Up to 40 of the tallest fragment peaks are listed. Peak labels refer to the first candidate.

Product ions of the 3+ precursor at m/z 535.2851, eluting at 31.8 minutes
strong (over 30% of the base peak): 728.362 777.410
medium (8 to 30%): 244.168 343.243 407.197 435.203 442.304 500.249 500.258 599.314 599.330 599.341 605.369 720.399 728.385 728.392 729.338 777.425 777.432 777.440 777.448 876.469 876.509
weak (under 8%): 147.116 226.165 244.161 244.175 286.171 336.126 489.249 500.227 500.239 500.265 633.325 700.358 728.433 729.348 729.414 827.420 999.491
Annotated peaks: 728.362 b6 | 777.410 y7 | 599.314 b5 | 244.168 y2 | 500.249 b4 | 876.469 y8 | 343.243 y3 | 605.369 y5 | 720.399 y6 | 442.304 y4 | 729.348 b13^2+ | 999.491 b9 | 700.358 a6 | 336.126 int(GDY) | 827.420 b7 | 500.239 b9^2+ | 147.116 y1
Proposed peptide: VREDVEVGDYVVPK [confident, 99%]
Mods: none
Elemental formula: C71H114N18O24
Monoisotopic mass: 1602.8253 Da
Precursor mass error: +5.1 ppm
Matched intensity: 60%
Backbone bonds with an ion: 10 of 13
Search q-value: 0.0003
Measured neutral mass: 1602.833 Da

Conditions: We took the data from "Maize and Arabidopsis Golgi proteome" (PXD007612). Species listed for the study: Arabidopsis thaliana and Zea mays. Protease for the digest: trypsin. Acquisition instrument: TripleTOF 5600.